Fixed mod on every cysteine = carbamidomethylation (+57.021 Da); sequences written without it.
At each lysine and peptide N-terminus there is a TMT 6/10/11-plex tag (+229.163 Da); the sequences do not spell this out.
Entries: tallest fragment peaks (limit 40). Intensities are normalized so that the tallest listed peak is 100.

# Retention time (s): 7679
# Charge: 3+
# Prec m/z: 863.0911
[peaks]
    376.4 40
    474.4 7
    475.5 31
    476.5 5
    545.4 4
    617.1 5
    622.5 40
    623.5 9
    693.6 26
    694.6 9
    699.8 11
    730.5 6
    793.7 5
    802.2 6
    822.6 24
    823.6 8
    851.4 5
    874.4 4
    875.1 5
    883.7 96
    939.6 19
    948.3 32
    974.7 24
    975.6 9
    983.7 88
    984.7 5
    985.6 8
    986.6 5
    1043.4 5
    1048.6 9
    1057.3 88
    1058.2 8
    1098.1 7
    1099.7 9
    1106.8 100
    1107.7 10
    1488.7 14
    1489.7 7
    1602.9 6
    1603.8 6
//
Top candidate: LMAGQEDSN[Ammonia-loss]GCINYEAFVK [moderate]; LMAGQEDSNGCIN[Ammonia-loss]YEAFVK [very weak]
Precursor neutral mass: 2586.251 Da
Ion assignments, assuming the first:
376.4 → y1
475.5 → y2
622.5 → y3
693.6 → y4
822.6 → y5
985.6 → y6
1099.7 → y7
474.4 → b2
545.4 → b3
730.5 → b5
1488.7 → b12
1602.9 → b13
802.2 → b13 2+
883.7 → b14 2+
948.3 → b15 2+
983.7 → b16 2+
1057.3 → b17 2+
1106.8 → b18 2+
874.4 → b14-H2O 2+
974.7 → b16-H2O 2+ or b7
476.5 → y2 isotope
623.5 → y3 isotope
694.6 → y4 isotope
823.6 → y5 isotope
986.6 → y6 isotope
1489.7 → b12 isotope
1603.8 → b13 isotope

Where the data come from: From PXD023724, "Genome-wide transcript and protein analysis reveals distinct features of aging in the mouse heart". The sample material stems from Mus musculus. Whole hearts lysed in SDS buffer, reduced/alkylated, methanol/chloroform precipitated, Lys-C/trypsin digested, TMT 10-plex labelled, basic reversed-phase fractionated into 24 fractions, LC-MS/MS on Orbitrap Fusion. The protease here was trypsin. Tandem mass spectra were obtained on Orbitrap Fusion by means of CID fragmentation. Fragment m/z values are accurate only to about 0.5.